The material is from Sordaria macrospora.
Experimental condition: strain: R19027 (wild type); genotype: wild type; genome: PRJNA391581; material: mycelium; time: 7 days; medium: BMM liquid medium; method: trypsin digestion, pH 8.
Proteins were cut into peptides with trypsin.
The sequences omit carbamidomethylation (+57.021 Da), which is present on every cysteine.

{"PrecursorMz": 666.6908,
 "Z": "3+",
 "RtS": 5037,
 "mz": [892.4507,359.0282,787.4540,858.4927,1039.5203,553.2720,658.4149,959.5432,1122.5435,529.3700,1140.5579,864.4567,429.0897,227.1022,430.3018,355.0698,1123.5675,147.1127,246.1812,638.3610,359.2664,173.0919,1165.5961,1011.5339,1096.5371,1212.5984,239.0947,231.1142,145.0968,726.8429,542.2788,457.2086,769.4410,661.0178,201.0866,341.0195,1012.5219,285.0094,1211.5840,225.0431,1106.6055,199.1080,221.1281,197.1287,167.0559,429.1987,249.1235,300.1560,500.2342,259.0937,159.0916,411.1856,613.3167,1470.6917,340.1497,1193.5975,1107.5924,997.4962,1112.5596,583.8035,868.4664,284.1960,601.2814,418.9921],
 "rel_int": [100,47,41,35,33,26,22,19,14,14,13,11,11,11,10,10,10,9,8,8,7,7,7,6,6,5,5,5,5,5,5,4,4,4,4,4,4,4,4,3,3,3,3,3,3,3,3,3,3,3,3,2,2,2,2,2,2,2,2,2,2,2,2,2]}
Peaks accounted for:
147.1127: y1 +K
246.1812: y2 +V
359.2664: y3 +L
430.3018: y4 +A
529.3700: y5 +V
658.4149: y6 +E
787.4540: y7 +E
858.4927: y8 +A
959.5432: y9 +T
1106.6055: y10 +F
553.2720: b5
892.4507: b8 +LPE
1039.5203: b9 +F
1140.5579: b10 +T
769.4410: y7-H2O
1193.5975: b11-H2O
197.1287: a2
864.4567: a8
661.0178: prec-NH3^3
145.0968: internal-TA-CO
173.0919: internal-TA
199.1080: internal-PE-CO
201.0866: internal-AE
221.1281: internal-FT-CO
227.1022: internal-PE
231.1142: internal-FT-H2O
249.1235: internal-FT
259.0937: internal-EE
284.1960: internal-VAL
300.1560: internal-EVA
429.1987: internal-AEEV
Top hit: (pyro)-QLGDRLPEFTAEEVALVK
Certainty: confident
Modifications: cyclisation to pyroglutamate on the N-terminus
Monoisotopic mass: 1997.0470 Da
Share of listed intensity explained: 68%
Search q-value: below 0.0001
Source protein: beta-glucosidase (SMACR_02293, A0A8S8ZHS7)
Taxon: Sordaria macrospora
Observed mass: 1997.051 Da